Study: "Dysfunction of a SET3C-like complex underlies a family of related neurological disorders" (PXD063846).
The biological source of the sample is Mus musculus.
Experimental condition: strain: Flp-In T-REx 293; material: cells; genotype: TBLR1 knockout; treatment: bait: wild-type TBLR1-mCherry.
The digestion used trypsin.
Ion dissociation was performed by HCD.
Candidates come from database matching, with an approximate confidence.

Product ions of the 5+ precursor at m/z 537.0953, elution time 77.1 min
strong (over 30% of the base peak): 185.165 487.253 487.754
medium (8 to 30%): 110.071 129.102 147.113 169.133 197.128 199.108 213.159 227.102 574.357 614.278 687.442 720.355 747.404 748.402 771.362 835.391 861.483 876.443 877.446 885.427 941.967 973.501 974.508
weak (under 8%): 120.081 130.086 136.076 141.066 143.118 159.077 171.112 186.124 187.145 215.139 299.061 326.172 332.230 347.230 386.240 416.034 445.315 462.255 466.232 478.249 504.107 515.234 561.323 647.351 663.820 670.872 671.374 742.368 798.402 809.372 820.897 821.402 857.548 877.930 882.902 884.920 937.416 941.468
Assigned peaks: 185.17 = a_2; 877.45 = b_16²⁺; 147.11 = y_1; 213.16 = b_2; 687.44 = y_5; 129.10 = y_1-H2O; 574.36 = y_4; 720.36 = b_12²⁺; 941.97 = b_18²⁺ 13C; 130.09 = y_1-NH3; 941.47 = b_18²⁺; 671.37 = y_13-NH3²⁺ 13C; 332.23 = y_2; 445.32 = y_3; 670.87 = y_13-NH3²⁺; 798.40 = b_14²⁺; 857.55 = y_7
Suggested sequence: IVSRPEELREDDVGTGAGLLEIK[+57.0215]K
Probability: 0.40
Other candidates: -
Precursor neutral mass: 2680.440 Da